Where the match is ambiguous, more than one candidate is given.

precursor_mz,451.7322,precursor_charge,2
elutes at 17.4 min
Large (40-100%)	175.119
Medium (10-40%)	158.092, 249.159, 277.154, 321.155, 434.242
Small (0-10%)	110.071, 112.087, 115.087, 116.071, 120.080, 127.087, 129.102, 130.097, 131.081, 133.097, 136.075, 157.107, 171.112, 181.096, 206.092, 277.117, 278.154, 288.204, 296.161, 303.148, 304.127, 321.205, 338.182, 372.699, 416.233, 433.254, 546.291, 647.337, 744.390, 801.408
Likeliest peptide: TGPTEEIR, near certain
PTMs: none
Elemental formula: C37H63N11O15
Precursor error: -0.7 ppm
Intensity explained: 50%
Backbone bonds with an ion: 6 of 7
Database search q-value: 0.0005
From protein: Napsin-A (NAPSA, O96009)
Residues: 290-297
Organism: Homo sapiens
Measured neutral mass: 901.450 Da
Termini: one end was not made by the enzyme
Order taken from the database: none
Ion assignments:
175.12: y1
158.09: y1-NH3
647.34: y5
372.70: y6++
112.09: Imm-R-NH3
157.11: y1-H2O
288.20: y2
744.39: y6
131.08: a2
546.29: y4
801.41: y7

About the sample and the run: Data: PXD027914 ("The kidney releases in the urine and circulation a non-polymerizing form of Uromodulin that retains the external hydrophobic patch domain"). Species of origin: Homo sapiens. The proteins underwent trypsin digestion. Fragmented using HCD.